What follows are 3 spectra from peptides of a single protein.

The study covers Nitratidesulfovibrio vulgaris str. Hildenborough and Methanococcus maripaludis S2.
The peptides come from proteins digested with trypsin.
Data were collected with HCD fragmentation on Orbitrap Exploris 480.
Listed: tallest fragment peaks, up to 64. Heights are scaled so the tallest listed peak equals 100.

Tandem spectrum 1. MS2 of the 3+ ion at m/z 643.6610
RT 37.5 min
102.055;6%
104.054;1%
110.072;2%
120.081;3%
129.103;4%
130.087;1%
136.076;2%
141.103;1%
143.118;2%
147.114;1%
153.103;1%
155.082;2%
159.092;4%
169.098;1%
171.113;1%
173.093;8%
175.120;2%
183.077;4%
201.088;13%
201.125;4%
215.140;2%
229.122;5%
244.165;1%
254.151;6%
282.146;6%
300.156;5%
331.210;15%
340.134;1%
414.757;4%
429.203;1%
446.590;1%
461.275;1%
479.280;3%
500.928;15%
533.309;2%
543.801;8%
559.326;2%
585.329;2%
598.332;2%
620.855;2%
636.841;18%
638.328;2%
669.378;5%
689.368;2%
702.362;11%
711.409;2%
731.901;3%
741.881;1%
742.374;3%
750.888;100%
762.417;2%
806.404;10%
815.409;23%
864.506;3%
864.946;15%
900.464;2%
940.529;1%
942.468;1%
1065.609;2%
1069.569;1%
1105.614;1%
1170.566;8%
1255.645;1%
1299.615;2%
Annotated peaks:
- 750.888: y12²⁺
- 815.409: y13²⁺
- 636.841: y10²⁺
- 331.210: y3
- 864.946: y14²⁺
- 201.088: b2
- 702.362: y11²⁺
- 806.404: y13-H2O²⁺
- 543.801: y9²⁺
- 173.093: a2
- 282.146: b3-H2O
- 102.055: a1
- 300.156: b3
- 159.092: immonium W
- 414.757: y7²⁺
- 183.077: b2-H2O
- 742.374: b12²⁺
- 479.280: y8²⁺
- 175.120: y1
- 900.464: y15²⁺
- 143.118: int AV-CO
- 559.326: y5
- 171.113: int AV
- 429.203: b4
- 1255.645: y10-NH3
- 104.054: immonium M
- 940.529: y8-NH3
- 1069.569: y9-NH3
- 741.881: y12-H2O²⁺
Possible peptides:
* EAVEPMWEELRLDVGR - 99%

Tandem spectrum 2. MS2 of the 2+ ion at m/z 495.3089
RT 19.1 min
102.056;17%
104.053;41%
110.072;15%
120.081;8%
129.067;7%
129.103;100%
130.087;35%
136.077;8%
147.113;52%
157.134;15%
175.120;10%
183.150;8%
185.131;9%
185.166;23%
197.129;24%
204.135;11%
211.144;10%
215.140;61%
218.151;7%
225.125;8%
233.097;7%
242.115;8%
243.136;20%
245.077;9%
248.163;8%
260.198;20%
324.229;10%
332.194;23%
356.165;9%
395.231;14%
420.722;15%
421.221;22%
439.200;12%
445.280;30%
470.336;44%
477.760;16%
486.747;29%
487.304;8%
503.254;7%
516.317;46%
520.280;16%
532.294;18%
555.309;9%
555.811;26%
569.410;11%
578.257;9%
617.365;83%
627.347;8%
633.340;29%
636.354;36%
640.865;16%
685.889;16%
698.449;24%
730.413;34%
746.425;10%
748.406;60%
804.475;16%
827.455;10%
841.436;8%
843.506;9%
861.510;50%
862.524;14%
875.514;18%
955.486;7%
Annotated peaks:
- 129.103: y1-H2O
- 147.113: y1
- 861.510: y7
- 470.336: y4
- 130.087: y1-NH3
- 730.413: b6
- 698.449: y6
- 260.198: y2
- 102.056: immonium E
- 520.280: b4
- 569.410: y5
- 324.229: int PII
- 843.506: b7
- 136.077: immonium Y
- 503.254: b4-NH3
Possible peptides:
* KYEVPIIK - 99%
Probable co-eluting peptide: ELMTAINAK (2+), giving y2 218.151, b2 243.136, y3 332.194, y4 445.280, y5 516.317, y6 617.365, y7 748.406

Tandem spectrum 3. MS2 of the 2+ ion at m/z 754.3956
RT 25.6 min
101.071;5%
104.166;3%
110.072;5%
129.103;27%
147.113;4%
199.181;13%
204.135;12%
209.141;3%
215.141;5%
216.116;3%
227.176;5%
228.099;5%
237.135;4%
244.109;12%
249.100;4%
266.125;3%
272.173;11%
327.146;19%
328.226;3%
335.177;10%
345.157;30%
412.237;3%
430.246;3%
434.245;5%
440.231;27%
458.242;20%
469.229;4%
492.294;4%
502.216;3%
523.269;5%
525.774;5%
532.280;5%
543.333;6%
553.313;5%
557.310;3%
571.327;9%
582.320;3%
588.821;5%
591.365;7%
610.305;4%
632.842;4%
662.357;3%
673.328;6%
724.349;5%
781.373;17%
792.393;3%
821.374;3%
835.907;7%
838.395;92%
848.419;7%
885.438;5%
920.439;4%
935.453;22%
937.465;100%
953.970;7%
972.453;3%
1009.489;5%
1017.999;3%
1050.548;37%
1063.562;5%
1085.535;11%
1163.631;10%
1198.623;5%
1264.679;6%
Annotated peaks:
- 937.465: y10
- 838.395: y9
- 1050.548: y11
- 345.157: b3
- 440.231: b4-H2O
- 458.242: b4
- 327.146: b3-H2O
- 781.373: y8
- 244.109: b2
- 272.173: y2
- 1163.631: y12
- 571.327: b5
- 543.333: a5
- 1264.679: y13
- 553.313: b5-H2O
- 724.349: y7
- 215.141: int TL
- 525.774: y11²⁺
- 110.072: immonium H
- 632.842: y13²⁺
- 610.305: y6
- 920.439: y10-NH3
- 821.374: y9-NH3
- 216.116: a2
- 328.226: int TLI
- 430.246: a4
- 582.320: y12²⁺
Possible peptides:
* GWTLIVGGNSGGHPR - 99%
Probable co-eluting peptide: IIQHVSYEDLKSGEVEVMGK (3+), giving y1 147.113, y2 204.135, b2 227.176, y3 335.177, y4 434.245, b4 492.294, b5 591.365, y6 662.357, y8 848.419, y9 935.453, b9 1085.535

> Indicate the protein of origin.
Sulfite reductase, assimilatory-type (DVU_1597, Q05805, Nitratidesulfovibrio vulgaris).

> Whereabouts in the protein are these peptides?
KYEVPIIK (42-49), EAVEPMWEELRLDVGR (64-79), GWTLIVGGNSGGHPR (151-165).

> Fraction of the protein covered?
18% (39 of 218 residues).